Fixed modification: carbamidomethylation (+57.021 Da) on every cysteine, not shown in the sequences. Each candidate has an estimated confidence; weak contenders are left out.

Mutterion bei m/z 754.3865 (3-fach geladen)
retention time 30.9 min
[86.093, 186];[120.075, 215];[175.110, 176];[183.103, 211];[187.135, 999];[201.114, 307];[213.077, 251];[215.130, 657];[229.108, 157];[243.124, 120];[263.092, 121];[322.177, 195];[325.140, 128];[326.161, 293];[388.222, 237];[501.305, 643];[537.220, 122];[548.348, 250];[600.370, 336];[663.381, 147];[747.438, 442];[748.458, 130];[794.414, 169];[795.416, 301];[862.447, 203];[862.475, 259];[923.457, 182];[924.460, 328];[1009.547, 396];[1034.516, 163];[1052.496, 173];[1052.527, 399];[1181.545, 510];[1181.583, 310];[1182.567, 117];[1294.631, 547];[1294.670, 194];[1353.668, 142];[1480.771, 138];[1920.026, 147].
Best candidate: EVNPDIIKDEVFDFVIVNR
Posterior probability: 90%
Mods: none | Chemical formula: C103H161N25O32 | Monoisotopic mass: 2260.1739 Da | Mass error: -16.0 ppm | Bond coverage: 7 of 18 | Neutral mass: 2260.138 Da
Explained peaks: 388.222 -> y3, 501.305 -> y4, 600.370 -> y5, 747.438 -> y6, 862.475 -> y7, 1009.547 -> y8, 1480.771 -> y12, 537.220 -> b5-H2O, 86.093 -> Imm-L/I
Likely co-fragmented peptide: TIIEQEMDLLFR [z=2] - 548.348 -> y4, 663.381 -> y5, 794.414 -> y6, 923.457 -> y7

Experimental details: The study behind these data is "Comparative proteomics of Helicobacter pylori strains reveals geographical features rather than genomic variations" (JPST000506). Recorded for this sample: organism: Helicobacter pylori. Proteins were proteolysed with trypsin.